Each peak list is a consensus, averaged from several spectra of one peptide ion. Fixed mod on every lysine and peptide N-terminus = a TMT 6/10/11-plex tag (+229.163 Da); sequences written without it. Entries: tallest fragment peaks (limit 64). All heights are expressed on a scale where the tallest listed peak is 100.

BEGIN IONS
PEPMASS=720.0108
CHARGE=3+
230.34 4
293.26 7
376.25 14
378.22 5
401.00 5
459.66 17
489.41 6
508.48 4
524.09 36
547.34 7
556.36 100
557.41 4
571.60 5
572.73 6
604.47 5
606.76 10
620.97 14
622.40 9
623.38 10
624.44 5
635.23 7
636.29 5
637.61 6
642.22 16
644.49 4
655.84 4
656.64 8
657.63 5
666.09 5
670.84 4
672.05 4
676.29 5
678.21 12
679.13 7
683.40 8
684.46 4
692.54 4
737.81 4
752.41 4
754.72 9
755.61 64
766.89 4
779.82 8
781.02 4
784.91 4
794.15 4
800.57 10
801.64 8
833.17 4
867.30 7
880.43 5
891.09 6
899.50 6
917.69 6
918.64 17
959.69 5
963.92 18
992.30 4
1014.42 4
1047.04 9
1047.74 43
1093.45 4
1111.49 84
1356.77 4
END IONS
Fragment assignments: 623.38 -> y5, 752.41 -> y6, 867.30 -> y7, 1014.42 -> y8, 1111.49 -> y9, 556.36 -> y9++, 620.97 -> y10++, 642.22 -> b4, 755.61 -> b5, 918.64 -> b6, 1047.74 -> b7, 899.50 -> b13++, 963.92 -> b14++
Shortlist:
#1 SDPLLYEPFDEDFEGR (confidence 99%)
Chemical formula: C95[13C]4H141N20[15N]O33
Calculated mass: 2157.0105 Da
Intensity explained: 53%
Bond coverage: 10 of 15
Order taken from the database: S1-L4, D12-F13, G15-R16

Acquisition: The biological material was derived from Zea mays. For these spectra the fragmentation method was CID. MS2 resolution: low (0.5 m/z tolerance).